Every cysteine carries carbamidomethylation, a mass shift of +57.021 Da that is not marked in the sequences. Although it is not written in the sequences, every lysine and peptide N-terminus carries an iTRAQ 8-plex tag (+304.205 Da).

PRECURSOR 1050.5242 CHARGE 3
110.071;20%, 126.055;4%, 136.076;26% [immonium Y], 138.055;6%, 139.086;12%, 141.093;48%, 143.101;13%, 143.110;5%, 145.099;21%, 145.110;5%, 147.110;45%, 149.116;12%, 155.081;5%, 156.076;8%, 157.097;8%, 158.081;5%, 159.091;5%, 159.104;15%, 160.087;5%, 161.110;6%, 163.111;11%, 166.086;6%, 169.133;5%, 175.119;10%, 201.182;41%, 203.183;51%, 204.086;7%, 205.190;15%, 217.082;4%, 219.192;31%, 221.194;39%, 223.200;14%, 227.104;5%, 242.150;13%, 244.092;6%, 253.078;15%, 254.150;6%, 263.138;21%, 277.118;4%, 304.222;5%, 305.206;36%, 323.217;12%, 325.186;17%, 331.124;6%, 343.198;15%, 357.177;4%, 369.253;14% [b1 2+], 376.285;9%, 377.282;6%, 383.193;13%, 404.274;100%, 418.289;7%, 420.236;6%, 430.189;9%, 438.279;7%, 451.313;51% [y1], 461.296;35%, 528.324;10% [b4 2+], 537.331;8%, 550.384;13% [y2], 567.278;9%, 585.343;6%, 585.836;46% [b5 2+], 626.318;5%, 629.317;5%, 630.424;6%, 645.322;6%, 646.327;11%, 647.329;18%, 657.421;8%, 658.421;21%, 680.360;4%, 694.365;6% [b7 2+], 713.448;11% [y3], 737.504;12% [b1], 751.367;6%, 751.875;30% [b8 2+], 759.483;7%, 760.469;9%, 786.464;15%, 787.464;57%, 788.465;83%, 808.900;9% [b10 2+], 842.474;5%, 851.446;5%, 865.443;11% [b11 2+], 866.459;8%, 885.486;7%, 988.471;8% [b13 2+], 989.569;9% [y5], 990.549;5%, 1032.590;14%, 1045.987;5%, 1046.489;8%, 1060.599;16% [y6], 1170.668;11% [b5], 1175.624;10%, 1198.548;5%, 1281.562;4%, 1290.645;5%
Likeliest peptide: KFGNN[Deamidated]GCN[Deamidated]GGLMDNAFEYVK, 98%
Modifications: deamidation on N5 and deamidation on N8
Monoisotopic mass: 3148.5726 Da
Mass error: -6.9 ppm
Explained intensity: 19%
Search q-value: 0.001
Protein: Cathepsin L (C7M84_020038, A0A423SD78)
Position in protein: 230-249
Taxon: Penaeus vannamei
Measured neutral mass: 3148.551 Da
Order taken from the database: F2-N4, G6-C7, M12-D13, F16-E17

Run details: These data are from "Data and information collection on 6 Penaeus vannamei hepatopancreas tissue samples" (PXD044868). The biological source of the sample is Penaeus vannamei. Sample conditions: material: hepatopancreas; treatment: white spot syndrome virus infection; time: 12 h post infection. Protein digestion was performed with trypsin. The instrument in this experiment was Q Exactive HF.